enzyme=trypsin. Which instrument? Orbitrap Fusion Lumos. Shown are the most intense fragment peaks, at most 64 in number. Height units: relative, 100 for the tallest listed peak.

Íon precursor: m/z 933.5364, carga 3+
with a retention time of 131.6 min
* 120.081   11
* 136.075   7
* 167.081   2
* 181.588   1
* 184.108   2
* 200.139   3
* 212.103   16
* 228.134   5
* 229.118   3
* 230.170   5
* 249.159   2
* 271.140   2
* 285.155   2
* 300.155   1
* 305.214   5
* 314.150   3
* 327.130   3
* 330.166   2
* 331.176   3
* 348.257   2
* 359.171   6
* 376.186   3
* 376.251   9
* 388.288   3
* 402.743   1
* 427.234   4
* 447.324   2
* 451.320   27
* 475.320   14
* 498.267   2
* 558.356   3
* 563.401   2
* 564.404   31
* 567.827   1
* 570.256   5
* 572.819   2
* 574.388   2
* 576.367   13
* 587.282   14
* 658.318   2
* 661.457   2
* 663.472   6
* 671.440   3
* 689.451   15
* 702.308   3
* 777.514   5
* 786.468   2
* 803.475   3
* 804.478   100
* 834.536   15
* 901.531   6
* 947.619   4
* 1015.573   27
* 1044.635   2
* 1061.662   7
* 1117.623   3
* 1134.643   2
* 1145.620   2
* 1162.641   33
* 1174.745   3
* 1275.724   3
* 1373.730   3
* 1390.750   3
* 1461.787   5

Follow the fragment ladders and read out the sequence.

With a charge of 3+, the precursor at m/z 933.5364 amounts to 2797.587 Da as a neutral molecule.

Beginning at water plus a proton (19.018), read the y ions from the C-terminus:
y1 451.320: +432.302 = K(+304.21)
y2 564.404: +113.084 = L/I
y3 663.472: +99.068 = V
y4 777.514: +114.042 = N
y5 834.536: +57.022 = G
y6 947.619: +113.083 = L/I
y7 1061.662: +114.043 = N
y8 1174.745: +113.083 = L/I
Difference between MH+ and the last y ion: 1623.85 = a gap (residues unknown)

b-ion series, N-terminus onward, starting at 1.007 (a proton):
b1 376.251: +375.244 = A with the terminal +304.21
b2 475.320: +99.069 = V
b3 576.367: +101.047 = T
b4 689.451: +113.084 = L/I
b5 804.478: +115.027 = D
b6 901.531: +97.053 = P
b7 1015.573: +114.042 = N
b8 1162.641: +147.068 = F
b9 1275.724: +113.083 = L/I
b10 1390.750: +115.026 = D
b11 1461.787: +71.037 = A

Given the precursor mass, the b ion at 1461.787 and the y ion at 1174.745 break bonds that are 163.07 apart: Y

Peptide: [+304.2071]-AVTLDPNFLDAYINLGNVLK[+304.2071] | calculated mass: 2797.588 Da. The ladders do not distinguish L from I.

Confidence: confident
Assignments: y1 = 451.32, y2 = 564.40, y3 = 663.47, y4 = 777.51, y5 = 834.54, y6 = 947.62, y7 = 1061.66, y8 = 1174.75, b1 = 376.25, b2 = 475.32, b3 = 576.37, b4 = 689.45, b5 = 804.48, b6 = 901.53, b7 = 1015.57, b8 = 1162.64, b9 = 1275.72, b10 = 1390.75, b11 = 1461.79, y7-NH3 = 1044.64, b3-H2O = 558.36, b4-H2O = 671.44, b5-H2O = 786.47, b8-NH3 = 1145.62, b10-NH3 = 1373.73, a1 = 348.26, a2 = 447.32, a4 = 661.46, a8 = 1134.64, internal-PN-CO = 184.11, internal-IN-CO = 200.14, internal-PN = 212.10, internal-IN = 228.13, internal-LD = 229.12, internal-GNV = 271.14, internal-NLG = 285.16, internal-LDA = 300.16, internal-DPN = 327.13, internal-TLD = 330.17, internal-PNF = 359.17, internal-FLD = 376.19, internal-PNFLD = 587.28, internal-PNFLDA = 658.32, imm F = 120.08, imm Y = 136.08, whole tag = 305.21